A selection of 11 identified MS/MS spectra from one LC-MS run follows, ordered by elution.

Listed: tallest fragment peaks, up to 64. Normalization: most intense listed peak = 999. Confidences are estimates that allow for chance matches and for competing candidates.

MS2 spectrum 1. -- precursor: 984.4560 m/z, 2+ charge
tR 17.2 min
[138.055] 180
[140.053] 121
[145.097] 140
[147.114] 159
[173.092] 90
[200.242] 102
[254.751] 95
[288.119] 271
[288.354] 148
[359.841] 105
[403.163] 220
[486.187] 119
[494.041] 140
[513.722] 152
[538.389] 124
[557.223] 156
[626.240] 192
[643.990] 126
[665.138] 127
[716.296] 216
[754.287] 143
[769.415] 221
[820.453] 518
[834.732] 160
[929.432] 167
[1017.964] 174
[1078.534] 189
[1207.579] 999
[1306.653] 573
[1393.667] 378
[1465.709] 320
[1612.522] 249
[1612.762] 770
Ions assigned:
* 145.097 = a2
* 147.114 = y1
* 173.092 = b2
* 288.119 = b3
* 486.187 = b5-18
* 557.223 = b6-18
* 820.453 = y8
* 1078.534 = y10
* 1207.579 = y11
* 1306.653 = y12
* 1393.667 = y13
Assignment: TADSEASVEEESGKKSEGK
Est. probability: 90%
Next best: nothing close
PTMs: none | Precursor error: +0.4 ppm | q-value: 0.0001

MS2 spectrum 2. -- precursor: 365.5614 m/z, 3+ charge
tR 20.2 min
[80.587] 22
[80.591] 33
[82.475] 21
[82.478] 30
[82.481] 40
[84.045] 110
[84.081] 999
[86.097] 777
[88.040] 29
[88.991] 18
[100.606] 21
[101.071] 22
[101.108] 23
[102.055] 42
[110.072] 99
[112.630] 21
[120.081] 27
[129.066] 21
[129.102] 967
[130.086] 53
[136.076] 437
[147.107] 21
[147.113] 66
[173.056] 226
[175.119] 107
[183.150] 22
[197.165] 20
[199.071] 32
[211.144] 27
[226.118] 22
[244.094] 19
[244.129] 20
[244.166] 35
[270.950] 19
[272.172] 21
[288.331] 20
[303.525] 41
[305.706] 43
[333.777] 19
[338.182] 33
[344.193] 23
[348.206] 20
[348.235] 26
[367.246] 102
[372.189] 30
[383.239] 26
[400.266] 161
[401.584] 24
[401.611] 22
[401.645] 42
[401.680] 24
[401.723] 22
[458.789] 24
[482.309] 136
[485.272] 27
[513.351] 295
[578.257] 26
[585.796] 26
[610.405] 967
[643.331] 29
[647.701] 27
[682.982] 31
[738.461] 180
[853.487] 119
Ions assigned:
* 84.081 = immonium K-17
* 86.097 = immonium L/I
* 88.040 = immonium D
* 101.108 = immonium K
* 129.102 = y1-18
* 130.086 = y1-17
* 147.113 = y1
* 226.118 = int(GAP)
* 244.094 = int(DGA)
* 244.166 = y2
* 305.706 = y5^2
* 348.206 = b7^2
* 367.246 = int(PLR)
* 372.189 = int(KDGA)
* 383.239 = y3-17
* 400.266 = y3
* 485.272 = b5
* 513.351 = y4
* 610.405 = y5
* 738.461 = y7
* 853.487 = y8
Assignment: LKDGAPLRPK
Est. probability: 99%
Next best: nothing close
PTMs: none | Precursor error: +1.5 ppm | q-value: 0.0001

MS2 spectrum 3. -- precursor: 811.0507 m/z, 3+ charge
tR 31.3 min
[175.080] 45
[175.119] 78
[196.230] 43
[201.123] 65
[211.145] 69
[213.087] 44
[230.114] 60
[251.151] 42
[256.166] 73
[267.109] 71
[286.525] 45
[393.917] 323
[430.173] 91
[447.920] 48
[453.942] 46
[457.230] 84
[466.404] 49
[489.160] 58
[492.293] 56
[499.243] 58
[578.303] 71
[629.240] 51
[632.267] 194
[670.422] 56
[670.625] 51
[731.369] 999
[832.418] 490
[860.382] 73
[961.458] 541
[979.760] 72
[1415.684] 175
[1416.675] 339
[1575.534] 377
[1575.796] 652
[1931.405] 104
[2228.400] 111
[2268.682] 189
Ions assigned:
* 175.119 = y1
* 256.166 = b3
* 430.173 = int(YHE)
* 731.369 = y6
* 832.418 = y7
* 961.458 = y8
* 1415.684 = y12
Assignment: GVVETTYHEPQTQETPTQTER
Est. probability: 90%
Next best: nothing close
PTMs: none | Precursor error: +0.1 ppm | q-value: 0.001 | Protein: SH3_10 domain-containing protein (A0A5K4F489)

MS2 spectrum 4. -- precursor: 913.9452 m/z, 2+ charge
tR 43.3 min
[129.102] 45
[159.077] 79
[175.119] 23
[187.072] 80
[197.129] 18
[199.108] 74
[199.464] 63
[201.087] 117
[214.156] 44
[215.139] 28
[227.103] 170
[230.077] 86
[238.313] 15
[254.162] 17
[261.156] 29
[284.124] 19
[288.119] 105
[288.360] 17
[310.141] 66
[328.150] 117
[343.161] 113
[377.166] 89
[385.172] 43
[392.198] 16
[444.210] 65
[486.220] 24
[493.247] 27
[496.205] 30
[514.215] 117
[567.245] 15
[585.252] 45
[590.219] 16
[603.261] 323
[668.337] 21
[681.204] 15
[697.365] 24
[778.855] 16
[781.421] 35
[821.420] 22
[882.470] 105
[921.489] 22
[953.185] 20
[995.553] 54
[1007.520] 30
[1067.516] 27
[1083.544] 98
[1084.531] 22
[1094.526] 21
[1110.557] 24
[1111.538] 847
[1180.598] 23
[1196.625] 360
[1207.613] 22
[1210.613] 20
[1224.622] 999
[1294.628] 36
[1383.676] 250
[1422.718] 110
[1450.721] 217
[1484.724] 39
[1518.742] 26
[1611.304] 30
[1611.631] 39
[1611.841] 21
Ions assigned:
* 159.077 = int(TG)
* 187.072 = int(GE)
* 197.129 = int(LT-18)
* 199.108 = int(TP)
* 201.087 = y2-18
* 215.139 = int(LT)
* 227.103 = int(PE)
* 230.077 = b2
* 254.162 = int(PR)
* 288.119 = int(ETG)
* 310.141 = int(PET-18)
* 328.150 = int(PET)
* 343.161 = b3
* 377.166 = y4
* 385.172 = int(PETG)
* 444.210 = b4
* 514.215 = int(PETGE)
* 585.252 = y6-18
* 603.261 = y6
* 668.337 = int(PRPSTE)
* 697.365 = b6
* 1083.544 = a10
* 1111.538 = b10
* 1196.625 = a11
* 1224.622 = b11
* 1383.676 = y13
* 1422.718 = a13
* 1450.721 = b13
* 1484.724 = y14
Assignment: NDLTPRPSTELPETGEA
Est. probability: 90%
Next best: nothing close
PTMs: none | Precursor error: +3.5 ppm | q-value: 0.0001

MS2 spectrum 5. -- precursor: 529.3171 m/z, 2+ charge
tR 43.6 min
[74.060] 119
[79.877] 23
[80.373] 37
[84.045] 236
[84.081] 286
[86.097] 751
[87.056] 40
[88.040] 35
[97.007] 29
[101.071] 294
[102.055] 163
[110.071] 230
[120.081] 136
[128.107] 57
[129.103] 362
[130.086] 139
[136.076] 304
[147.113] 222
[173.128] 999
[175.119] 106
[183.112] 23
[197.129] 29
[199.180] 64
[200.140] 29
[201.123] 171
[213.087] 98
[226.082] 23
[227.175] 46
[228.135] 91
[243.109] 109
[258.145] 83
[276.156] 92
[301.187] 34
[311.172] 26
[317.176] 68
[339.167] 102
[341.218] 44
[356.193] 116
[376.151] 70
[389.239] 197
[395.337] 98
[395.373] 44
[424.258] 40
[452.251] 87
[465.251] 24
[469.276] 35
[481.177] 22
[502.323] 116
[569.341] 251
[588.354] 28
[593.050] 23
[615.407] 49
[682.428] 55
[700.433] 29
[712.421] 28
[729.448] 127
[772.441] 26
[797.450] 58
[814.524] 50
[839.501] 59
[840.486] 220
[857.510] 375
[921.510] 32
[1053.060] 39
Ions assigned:
* 74.060 = a1
* 84.045 = immonium E-18
* 84.081 = immonium K-17
* 86.097 = immonium L/I
* 87.056 = immonium N
* 101.071 = immonium Q
* 102.055 = immonium E
* 129.103 = y1-18
* 130.086 = y1-17
* 147.113 = y1
* 173.128 = a2
* 183.112 = b2-18
* 199.180 = int(LL-28)
* 200.140 = int(VQ-28)
* 201.123 = b2
* 227.175 = int(LL)
* 228.135 = int(VQ)
* 243.109 = int(QN)
* 258.145 = y2-18
* 276.156 = y2
* 301.187 = a3
* 311.172 = b3-18
* 341.218 = int(NLL)
* 356.193 = int(QNL)
* 389.239 = y3
* 469.276 = int(QNLL)
* 502.323 = y4
* 615.407 = y5
* 712.421 = y6-17
* 729.448 = y6
* 839.501 = y7-18
* 840.486 = y7-17
* 857.510 = y7
Assignment: TVQNLLLEK
Est. probability: 99%
Next best: nothing close
PTMs: none | Precursor error: +1.6 ppm | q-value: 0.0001 | Protein: ATP-binding cassette, sub-family E (Oabp),member, putative (A0A3Q0KKN9)

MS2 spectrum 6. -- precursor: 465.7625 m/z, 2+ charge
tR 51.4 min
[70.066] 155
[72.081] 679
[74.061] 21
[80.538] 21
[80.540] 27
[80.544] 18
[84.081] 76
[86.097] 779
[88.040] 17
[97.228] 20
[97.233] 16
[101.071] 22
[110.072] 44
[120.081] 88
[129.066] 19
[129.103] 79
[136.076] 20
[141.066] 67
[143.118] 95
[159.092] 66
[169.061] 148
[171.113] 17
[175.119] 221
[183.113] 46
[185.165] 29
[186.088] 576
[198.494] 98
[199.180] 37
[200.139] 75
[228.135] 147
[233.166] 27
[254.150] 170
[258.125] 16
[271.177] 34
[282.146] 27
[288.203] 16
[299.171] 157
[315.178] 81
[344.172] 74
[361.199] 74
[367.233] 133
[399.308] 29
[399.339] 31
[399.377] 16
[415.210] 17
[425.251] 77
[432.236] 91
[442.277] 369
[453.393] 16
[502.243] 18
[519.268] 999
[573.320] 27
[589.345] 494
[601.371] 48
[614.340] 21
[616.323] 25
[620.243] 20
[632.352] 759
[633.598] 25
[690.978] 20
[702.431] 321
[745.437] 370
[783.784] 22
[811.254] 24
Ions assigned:
* 86.097 = immonium L/I
* 159.092 = immonium W
* 169.061 = b2-17
* 175.119 = y1
* 186.088 = b2
* 258.125 = int(AW)
* 271.177 = a3
* 282.146 = b3-17
* 299.171 = b3
* 344.172 = y2-17
* 361.199 = y2
* 415.210 = y3-17
* 432.236 = y3
* 502.243 = y4-17
* 519.268 = y4
* 614.340 = y5-18
* 632.352 = y5
* 745.437 = y6
Assignment: ANLLSAWR
Est. probability: 99%
Next best: nothing close
PTMs: none | Precursor error: +2.3 ppm | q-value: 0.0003
Likely also present: AGVIFPGIR (2+), giving b2 129.066, b3 228.135, y2 288.203, y4 442.277, y5 589.345, y6 702.431

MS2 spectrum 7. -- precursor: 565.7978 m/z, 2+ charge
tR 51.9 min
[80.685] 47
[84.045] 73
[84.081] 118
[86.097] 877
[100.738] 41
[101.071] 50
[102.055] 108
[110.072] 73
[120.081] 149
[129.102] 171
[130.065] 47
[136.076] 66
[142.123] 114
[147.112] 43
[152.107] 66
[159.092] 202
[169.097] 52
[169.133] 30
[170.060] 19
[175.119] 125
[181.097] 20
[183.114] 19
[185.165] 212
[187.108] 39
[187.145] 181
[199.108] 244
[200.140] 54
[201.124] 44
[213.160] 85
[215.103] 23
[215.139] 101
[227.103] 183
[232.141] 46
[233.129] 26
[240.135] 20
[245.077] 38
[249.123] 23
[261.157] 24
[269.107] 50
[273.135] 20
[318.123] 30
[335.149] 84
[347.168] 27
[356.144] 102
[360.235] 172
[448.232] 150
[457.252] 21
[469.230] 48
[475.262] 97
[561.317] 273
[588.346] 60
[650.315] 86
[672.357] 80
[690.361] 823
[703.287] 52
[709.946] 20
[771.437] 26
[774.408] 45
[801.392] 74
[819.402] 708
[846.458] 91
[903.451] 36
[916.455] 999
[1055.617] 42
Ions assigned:
* 84.045 = immonium E-18
* 86.097 = immonium L/I
* 102.055 = immonium E
* 175.119 = y1
* 181.097 = int(TP-18)
* 187.145 = a2
* 199.108 = int(TP)
* 215.139 = b2
* 227.103 = int(PE)
* 318.123 = y2-17
* 335.149 = y2
* 356.144 = int(PEE)
* 448.232 = y3
* 469.230 = int(PEEL)
* 561.317 = y4
* 690.361 = y5
* 801.392 = y6-18
* 819.402 = y6
* 916.455 = y7
Assignment: LTPEELLC[Carbamidomethyl]R
Est. probability: 99%
Next best: nothing close
PTMs: carbamidomethylation on C8 | Precursor error: +0.8 ppm | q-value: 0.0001 | Protein: Calpain catalytic domain-containing protein (A0A5K4F2L7)

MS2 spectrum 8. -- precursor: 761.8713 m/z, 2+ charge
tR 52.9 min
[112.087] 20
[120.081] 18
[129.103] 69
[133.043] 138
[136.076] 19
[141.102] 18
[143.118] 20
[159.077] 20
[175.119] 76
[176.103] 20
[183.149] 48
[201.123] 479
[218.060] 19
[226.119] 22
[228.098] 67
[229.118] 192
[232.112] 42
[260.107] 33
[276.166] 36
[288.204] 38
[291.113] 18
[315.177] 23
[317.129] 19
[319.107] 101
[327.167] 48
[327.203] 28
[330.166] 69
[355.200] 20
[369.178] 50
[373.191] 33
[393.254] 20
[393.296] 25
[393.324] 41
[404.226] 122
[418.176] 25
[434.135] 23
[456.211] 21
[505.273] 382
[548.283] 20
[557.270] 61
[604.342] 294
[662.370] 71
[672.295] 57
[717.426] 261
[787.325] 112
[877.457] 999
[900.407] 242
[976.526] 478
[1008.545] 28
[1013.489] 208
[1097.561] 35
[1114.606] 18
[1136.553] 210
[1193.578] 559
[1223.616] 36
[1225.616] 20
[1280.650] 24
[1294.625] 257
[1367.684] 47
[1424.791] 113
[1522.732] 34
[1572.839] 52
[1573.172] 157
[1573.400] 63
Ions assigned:
* 112.087 = immonium R-17
* 133.043 = immonium C(cam)
* 159.077 = int(TG)
* 175.119 = y1
* 201.123 = a2
* 218.060 = int(GC[Carbamidomethyl])
* 229.118 = b2
* 232.112 = int(C[Carbamidomethyl]V-28)
* 260.107 = int(C[Carbamidomethyl]V)
* 276.166 = y2
* 317.129 = int(GC[Carbamidomethyl]V)
* 319.107 = int(TGC[Carbamidomethyl])
* 330.166 = b3
* 369.178 = b4-18
* 373.191 = int(VC[Carbamidomethyl]L)
* 404.226 = y4
* 418.176 = int(TGC[Carbamidomethyl]V)
* 505.273 = y5
* 604.342 = y6
* 717.426 = y7
* 877.457 = y8
* 976.526 = y9
* 1136.553 = y10
* 1193.578 = y11
* 1294.625 = y12
* 1522.732 = parent
Assignment: DITGC[Carbamidomethyl]VC[Carbamidomethyl]LVTGATR
Est. probability: 99%
Next best: nothing close
PTMs: carbamidomethylation on C5 and carbamidomethylation on C7 | Precursor error: +0.1 ppm | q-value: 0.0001 | Protein: Dehydrogenase/reductase SDR family member 1 (A0A5K4F1L1)

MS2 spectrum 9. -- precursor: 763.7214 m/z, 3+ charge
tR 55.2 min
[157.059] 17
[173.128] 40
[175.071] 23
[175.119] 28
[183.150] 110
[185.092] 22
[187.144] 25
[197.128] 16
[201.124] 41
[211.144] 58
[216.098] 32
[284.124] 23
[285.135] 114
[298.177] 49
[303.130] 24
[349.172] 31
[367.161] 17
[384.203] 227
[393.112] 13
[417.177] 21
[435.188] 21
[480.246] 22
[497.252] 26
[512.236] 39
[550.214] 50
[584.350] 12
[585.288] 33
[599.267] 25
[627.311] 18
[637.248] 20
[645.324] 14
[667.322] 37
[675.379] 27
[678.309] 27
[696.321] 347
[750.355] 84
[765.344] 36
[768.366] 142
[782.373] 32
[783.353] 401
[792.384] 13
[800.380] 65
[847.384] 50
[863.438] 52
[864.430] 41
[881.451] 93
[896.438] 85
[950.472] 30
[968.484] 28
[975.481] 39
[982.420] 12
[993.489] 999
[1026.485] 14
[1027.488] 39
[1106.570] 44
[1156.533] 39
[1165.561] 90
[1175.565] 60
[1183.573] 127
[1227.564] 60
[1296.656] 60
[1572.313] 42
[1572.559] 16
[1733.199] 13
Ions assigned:
* 173.128 = int(IS-28)
* 175.071 = int(SS)
* 183.150 = int(IP-28)
* 185.092 = int(SP)
* 197.128 = int(VP)
* 201.124 = int(IS)
* 211.144 = int(IP)
* 216.098 = int(SQ)
* 284.124 = int(PGE)
* 285.135 = b2
* 298.177 = int(PIS)
* 303.130 = int(SSQ)
* 349.172 = y3
* 384.203 = b3
* 435.188 = int(SPSY)
* 497.252 = y9^2
* 512.236 = y4
* 550.214 = int(PSYSD)
* 585.288 = int(PGETIS)
* 599.267 = y5
* 645.324 = int(PISPSY)
* 667.322 = b6
* 678.309 = y6-18
* 696.321 = y6
* 750.355 = b7-18
* 765.344 = y7-18
* 768.366 = b7
* 783.353 = y7
* 863.438 = b8-18
* 881.451 = b8
* 896.438 = y8
* 950.472 = b9-18
* 968.484 = b9
* 975.481 = y9-18
* 993.489 = y9
* 1106.570 = y10
* 1165.561 = b11-18
* 1183.573 = b11
* 1296.656 = b12
Assignment: FHVPGETISSQIPISPSYSDK
Est. probability: 99%
Next best: nothing close
PTMs: none | Precursor error: +4.3 ppm | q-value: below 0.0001

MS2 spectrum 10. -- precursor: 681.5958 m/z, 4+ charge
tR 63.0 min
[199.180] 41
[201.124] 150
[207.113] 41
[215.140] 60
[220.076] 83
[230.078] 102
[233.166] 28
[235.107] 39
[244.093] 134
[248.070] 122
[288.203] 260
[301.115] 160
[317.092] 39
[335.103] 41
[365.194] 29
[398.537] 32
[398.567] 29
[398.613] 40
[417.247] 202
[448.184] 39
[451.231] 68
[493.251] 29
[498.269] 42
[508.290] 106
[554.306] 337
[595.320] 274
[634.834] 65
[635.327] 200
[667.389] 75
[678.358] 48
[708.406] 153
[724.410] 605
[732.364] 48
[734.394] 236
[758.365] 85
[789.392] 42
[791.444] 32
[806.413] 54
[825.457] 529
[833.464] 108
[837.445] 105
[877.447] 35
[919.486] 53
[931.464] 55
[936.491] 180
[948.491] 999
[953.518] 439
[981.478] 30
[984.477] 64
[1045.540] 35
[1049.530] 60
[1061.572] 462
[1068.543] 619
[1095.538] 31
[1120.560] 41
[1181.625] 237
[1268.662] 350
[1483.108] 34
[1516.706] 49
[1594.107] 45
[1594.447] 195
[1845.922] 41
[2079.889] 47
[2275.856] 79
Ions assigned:
* 201.124 = int(SL)
* 207.113 = int(FS-28)
* 220.076 = int(SC[Carbamidomethyl]-28)
* 235.107 = int(FS)
* 244.093 = int(DQ)
* 248.070 = int(SC[Carbamidomethyl])
* 288.203 = y2
* 317.092 = int(SC[Carbamidomethyl]S-18)
* 335.103 = int(SC[Carbamidomethyl]S)
* 365.194 = int(NLH)
* 417.247 = y3
* 448.184 = int(SC[Carbamidomethyl]SL)
* 451.231 = int(HVVD)
* 493.251 = int(QNLH)
* 498.269 = b5
* 554.306 = y4
* 634.834 = y11^2
* 635.327 = b6
* 667.389 = y5
* 724.410 = y6
* 734.394 = b7
* 758.365 = y13^2
* 825.457 = y7
* 833.464 = b8
* 931.464 = b9-17
* 936.491 = y8-17
* 948.491 = b9
* 953.518 = y8
* 1061.572 = b10
* 1068.543 = y9
* 1181.625 = y10
* 1268.662 = y11
Assignment: AAQNLHVVDIFSC[Carbamidomethyl]SLDQTGLHELR
Est. probability: 99%
Next best: nothing close
PTMs: carbamidomethylation on C13 | Precursor error: +1.6 ppm | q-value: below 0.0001

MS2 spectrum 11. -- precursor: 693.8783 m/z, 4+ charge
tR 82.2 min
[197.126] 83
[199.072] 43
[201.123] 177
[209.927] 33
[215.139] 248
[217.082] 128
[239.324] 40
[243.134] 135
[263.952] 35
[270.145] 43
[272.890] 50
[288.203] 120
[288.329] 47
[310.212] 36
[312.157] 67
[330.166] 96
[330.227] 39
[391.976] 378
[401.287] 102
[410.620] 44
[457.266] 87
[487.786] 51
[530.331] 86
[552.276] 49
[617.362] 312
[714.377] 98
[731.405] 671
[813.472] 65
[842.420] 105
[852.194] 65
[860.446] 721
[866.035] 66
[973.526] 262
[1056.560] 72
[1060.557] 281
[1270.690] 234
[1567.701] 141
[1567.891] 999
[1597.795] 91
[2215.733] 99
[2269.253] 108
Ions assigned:
* 197.126 = b2-18
* 199.072 = int(SE-18)
* 201.123 = int(SL)
* 215.139 = b2
* 217.082 = int(SE)
* 243.134 = int(LE)
* 288.203 = y2
* 310.212 = b3-18
* 312.157 = int(SEI-18)
* 330.166 = int(SEI)
* 401.287 = y3
* 457.266 = b4
* 530.331 = y4
* 617.362 = y5
* 714.377 = y6-17
* 731.405 = y6
* 813.472 = b7
* 860.446 = y7
* 973.526 = y8
* 1060.557 = y9
* 1270.690 = b11
Assignment: LTLEIKDLQSEIESLSLENSELIR
Est. probability: 99%
Next best: nothing close
PTMs: none | Precursor error: +1.3 ppm | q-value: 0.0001

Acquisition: The sample material stems from Schistosoma mansoni. Peptides were produced with trypsin as the protease.